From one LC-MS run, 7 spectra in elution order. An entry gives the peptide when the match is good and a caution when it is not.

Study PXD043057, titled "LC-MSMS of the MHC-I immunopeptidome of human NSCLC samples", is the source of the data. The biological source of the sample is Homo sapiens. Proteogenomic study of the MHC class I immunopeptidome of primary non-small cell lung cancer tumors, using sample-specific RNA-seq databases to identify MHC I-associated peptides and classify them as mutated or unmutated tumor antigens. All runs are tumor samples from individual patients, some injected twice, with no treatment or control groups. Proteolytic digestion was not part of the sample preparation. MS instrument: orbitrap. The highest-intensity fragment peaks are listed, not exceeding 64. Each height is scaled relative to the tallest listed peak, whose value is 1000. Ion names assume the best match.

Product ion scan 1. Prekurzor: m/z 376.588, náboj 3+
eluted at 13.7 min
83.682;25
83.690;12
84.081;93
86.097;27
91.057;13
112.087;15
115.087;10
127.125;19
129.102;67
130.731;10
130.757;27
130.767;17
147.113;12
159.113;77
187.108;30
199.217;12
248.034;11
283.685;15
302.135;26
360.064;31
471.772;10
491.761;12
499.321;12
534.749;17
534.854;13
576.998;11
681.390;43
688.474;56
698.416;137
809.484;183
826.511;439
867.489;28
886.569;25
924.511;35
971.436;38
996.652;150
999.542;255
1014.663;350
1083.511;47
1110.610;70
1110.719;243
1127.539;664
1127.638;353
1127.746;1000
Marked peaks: -
What it could be: not identified

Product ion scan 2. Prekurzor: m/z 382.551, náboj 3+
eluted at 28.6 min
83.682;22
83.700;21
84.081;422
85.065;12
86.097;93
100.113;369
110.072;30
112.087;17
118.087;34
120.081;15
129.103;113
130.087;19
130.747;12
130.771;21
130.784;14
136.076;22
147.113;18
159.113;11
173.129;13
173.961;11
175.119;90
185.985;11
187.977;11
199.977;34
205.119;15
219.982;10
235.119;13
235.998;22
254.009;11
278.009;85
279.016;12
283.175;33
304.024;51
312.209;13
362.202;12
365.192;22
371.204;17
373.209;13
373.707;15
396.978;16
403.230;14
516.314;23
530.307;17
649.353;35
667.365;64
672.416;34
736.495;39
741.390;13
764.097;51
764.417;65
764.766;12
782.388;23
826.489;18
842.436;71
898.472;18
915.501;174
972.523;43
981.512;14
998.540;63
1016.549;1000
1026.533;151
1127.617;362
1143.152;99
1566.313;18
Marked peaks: -
What it could be: no confident match

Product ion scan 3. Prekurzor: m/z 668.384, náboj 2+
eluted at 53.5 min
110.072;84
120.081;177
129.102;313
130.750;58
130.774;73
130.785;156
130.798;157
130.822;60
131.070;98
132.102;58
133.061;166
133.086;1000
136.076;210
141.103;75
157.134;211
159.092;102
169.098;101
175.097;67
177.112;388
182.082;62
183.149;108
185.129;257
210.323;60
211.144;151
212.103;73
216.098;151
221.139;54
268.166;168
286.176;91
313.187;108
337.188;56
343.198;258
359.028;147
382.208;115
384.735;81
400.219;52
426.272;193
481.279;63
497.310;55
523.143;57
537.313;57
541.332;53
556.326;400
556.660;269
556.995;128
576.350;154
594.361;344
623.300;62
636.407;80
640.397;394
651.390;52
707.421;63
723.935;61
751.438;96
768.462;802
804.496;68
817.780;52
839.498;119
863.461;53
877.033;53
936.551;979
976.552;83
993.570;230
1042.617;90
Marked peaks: 133.061 (y1 +N), 343.198 (y3 +PI), 768.462 (y7), 384.735 (y7^2), 839.498 (y8 +A), 936.551 (y9 +P), 185.129 (b2 +AL), 286.176 (b3 +T), 400.219 (b4 +N), 993.570 (b10), 751.438 (y7-NH3), 268.166 (b3-H2O), 382.208 (b4-H2O), 863.461 (b9-NH3), 976.552 (b10-NH3), 157.134 (a2), 313.187 (int PSK), 426.272 (int PSKL), 481.279 (int PAPSK), 594.361 (int PAPSKL), 636.407 (int PSKLPI)
What it could be:
* ALTNPAPSKLPIN (0.98)

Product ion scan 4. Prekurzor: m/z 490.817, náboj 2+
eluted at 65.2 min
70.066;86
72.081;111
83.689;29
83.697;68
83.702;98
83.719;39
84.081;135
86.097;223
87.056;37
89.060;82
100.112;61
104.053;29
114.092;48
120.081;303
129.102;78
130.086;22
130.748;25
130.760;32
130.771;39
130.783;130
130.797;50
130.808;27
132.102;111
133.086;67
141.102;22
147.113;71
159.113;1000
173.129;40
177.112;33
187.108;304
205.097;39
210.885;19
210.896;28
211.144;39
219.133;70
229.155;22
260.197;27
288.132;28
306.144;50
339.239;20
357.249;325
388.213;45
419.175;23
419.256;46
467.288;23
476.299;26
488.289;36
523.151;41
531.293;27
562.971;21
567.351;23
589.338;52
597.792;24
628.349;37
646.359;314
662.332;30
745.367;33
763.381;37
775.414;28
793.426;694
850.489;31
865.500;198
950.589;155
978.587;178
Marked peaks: -
What it could be: unidentified
A peptide near this m/z would explain some peaks: SVFGTMPLK [z=2] - 147.113 (y1), 187.108 (b2), 260.197 (y2), 357.249 (y3), 488.289 (y4), 589.338 (y5), 646.359 (y6), 793.426 (y7)

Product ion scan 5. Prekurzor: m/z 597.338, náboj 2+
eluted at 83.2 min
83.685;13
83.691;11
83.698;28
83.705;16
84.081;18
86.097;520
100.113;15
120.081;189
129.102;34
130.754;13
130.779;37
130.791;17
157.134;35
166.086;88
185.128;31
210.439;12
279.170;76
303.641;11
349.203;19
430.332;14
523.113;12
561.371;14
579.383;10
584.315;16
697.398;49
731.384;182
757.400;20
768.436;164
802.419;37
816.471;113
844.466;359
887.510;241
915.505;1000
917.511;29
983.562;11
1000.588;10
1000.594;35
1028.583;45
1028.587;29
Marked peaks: 166.086 (y1 +F), 279.170 (y2 +I), 731.384 (b7), 844.466 (b8 +L), 915.505 (b9 +A), 1028.587 (b10 +I), 816.471 (a8), 887.510 (a9), 1000.594 (a10), 157.134 (int AL-CO), 185.128 (int AL), 584.315 (int PRTTGA), 86.097 (L/I immonium), 120.081 (F immonium)
What it could be:
* FPRTTGALAIF (0.90)

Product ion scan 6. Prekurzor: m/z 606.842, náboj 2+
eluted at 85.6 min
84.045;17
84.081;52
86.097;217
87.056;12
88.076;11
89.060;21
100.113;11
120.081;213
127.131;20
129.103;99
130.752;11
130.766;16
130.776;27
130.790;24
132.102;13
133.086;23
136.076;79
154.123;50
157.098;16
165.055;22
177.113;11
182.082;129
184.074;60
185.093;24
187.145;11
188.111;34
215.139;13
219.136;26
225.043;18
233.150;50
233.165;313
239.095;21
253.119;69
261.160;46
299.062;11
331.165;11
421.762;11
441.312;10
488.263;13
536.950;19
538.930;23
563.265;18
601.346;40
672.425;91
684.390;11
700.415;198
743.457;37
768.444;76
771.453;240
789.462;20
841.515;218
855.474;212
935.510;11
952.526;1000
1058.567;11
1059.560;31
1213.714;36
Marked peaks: 182.082 (y1 +Y), 253.119 (y2 +A), 768.444 (y6), 855.474 (y7 +S), 952.526 (y8 +P), 261.160 (b2 +FI), 233.165 (a2), 157.098 (int PS-CO), 185.093 (int PS), 488.263 (int PSFR), 601.346 (int PSFRL), 700.415 (int PSFRLV), 86.097 (L/I immonium), 120.081 (F immonium), 136.076 (Y immonium)
What it could be:
* FIPSFRLVAY (0.95)

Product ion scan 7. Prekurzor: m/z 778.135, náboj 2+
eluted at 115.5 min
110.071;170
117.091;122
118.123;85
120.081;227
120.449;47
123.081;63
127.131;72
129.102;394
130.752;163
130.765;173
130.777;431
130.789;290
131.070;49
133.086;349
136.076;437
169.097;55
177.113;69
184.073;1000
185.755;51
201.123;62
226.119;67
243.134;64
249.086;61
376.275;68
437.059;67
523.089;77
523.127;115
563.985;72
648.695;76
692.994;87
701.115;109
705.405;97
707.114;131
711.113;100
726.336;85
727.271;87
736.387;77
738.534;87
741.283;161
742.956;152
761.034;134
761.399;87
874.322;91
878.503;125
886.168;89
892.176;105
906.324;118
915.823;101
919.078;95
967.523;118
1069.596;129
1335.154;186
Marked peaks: -
What it could be: no confident match